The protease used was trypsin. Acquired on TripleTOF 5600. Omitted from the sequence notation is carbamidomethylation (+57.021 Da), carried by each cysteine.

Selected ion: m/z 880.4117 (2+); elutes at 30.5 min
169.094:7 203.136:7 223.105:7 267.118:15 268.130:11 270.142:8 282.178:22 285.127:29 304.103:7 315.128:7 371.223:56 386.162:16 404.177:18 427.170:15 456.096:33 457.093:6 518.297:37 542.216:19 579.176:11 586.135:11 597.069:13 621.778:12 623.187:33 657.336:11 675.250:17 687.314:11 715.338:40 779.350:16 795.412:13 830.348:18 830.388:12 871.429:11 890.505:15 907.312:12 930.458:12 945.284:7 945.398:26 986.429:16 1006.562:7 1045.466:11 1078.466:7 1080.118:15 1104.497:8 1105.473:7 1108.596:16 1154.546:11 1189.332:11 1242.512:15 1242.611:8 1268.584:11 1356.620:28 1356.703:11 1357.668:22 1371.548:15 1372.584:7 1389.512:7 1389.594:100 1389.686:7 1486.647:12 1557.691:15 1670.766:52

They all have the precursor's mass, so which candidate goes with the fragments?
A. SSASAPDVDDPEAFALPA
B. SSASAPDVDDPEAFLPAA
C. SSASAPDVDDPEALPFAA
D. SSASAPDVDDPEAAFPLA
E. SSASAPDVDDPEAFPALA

E

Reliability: very strong
Identified fragments: y2 (203.136), y4 (371.223), y5 (518.297), y9 (930.458), y10 (1045.466), y13 (1356.620), b5 (404.177), b8 (715.338), b9 (830.348), b10 (945.398), b13 (1242.512), b14 (1389.594), b15 (1486.647), b16 (1557.691), b17 (1670.766), b4-18 (315.128), b5-18 (386.162), b14-18 (1371.548)